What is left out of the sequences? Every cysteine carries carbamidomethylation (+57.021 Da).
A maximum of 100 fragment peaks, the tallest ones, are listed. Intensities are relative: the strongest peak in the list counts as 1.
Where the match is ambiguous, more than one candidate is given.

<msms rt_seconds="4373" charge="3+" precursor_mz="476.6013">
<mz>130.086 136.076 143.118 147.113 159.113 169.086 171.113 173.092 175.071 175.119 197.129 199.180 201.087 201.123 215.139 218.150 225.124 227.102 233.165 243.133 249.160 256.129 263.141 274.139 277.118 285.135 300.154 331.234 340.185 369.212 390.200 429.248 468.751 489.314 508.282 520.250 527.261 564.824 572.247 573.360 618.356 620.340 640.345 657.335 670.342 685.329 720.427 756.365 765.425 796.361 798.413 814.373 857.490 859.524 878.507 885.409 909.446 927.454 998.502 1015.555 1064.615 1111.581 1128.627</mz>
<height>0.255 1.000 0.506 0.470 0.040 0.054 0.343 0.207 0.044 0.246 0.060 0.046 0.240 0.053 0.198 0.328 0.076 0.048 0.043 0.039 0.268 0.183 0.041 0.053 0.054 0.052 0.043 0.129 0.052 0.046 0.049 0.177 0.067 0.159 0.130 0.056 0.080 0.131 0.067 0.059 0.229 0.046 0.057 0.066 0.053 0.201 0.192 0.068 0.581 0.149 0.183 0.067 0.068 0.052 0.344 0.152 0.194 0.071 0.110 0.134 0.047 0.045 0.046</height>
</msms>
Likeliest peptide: VAELGTHFELLAK - near certain
Cleavages seen: 9 of 12
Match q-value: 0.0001
Source protein: ABC transporter B family member 28 (KK1_042410, A0A151R1T3)
Location: 339-351
Species: Cajanus cajan
Order taken from the database: V1-A2, G5-T6, E9-L10
Assignments:
m/z 130.086: y1-NH3
m/z 143.118: a2
m/z 147.113: y1
m/z 171.113: b2
m/z 201.123: y2-NH3
m/z 218.150: y2
m/z 300.154: b3
m/z 331.234: y3
m/z 390.200: int(FEL)
m/z 429.248: y7²⁺
m/z 508.282: y9²⁺
m/z 527.261: int(HFEL)
m/z 564.824: y10²⁺
m/z 573.360: y5
m/z 620.340: y11-H2O²⁺
m/z 720.427: y6
m/z 857.490: y7
m/z 1015.555: y9

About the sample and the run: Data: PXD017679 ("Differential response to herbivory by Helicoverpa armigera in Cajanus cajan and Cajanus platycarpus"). Organism(s): Cajanus cajan. Leaf proteomes of pod borer susceptible Cajanus cajan and resistant wild relative Cajanus platycarpus are compared after Helicoverpa armigera herbivory. The design likely includes control and herbivore-fed leaves at time points such as 96 h. The sample: material: leaf. Enzyme used for proteolysis: trypsin. Instrument = Q Exactive HF.